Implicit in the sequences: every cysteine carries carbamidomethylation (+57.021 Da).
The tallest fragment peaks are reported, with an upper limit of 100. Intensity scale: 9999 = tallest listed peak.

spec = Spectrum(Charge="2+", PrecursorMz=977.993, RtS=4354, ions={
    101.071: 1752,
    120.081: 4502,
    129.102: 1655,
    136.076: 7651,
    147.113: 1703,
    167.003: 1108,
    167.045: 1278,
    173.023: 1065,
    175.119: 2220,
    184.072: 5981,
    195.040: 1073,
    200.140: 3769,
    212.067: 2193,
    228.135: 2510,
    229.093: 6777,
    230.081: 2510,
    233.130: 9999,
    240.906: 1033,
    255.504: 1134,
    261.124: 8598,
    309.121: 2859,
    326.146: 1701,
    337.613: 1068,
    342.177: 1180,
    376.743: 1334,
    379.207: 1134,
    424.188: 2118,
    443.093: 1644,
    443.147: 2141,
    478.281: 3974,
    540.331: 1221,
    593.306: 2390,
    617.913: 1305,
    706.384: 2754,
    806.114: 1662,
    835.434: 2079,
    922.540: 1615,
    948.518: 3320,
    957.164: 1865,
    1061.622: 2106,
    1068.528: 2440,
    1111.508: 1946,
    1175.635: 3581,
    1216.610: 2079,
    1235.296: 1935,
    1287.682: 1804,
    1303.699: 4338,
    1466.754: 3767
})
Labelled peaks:
ion	m/z
Imm-Q	101.07
Imm-F	120.08
Imm-Y	136.08
b2-NH3	212.07
b2	229.09
b3-NH3	309.12
b3	326.15
int(PYY)	424.19
y4	478.28
y5	593.31
y6	706.38
y7	835.43
y8	948.52
y10	1175.64
y11	1303.70
y12	1466.75
Sequence: NNPYYQNLLELDRGFV
Reliability: near certain, 99%
Mods: none; Calculated monoisotopic mass: 1953.9585 Da; Share of listed intensity explained: 43%; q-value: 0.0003; Precursor neutral mass: 1953.971 Da

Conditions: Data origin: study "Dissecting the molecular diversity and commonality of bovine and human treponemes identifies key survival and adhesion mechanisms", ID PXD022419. Experimental condition: material: cell pellet. Proteins were digested with trypsin. The instrument used was Q Exactive.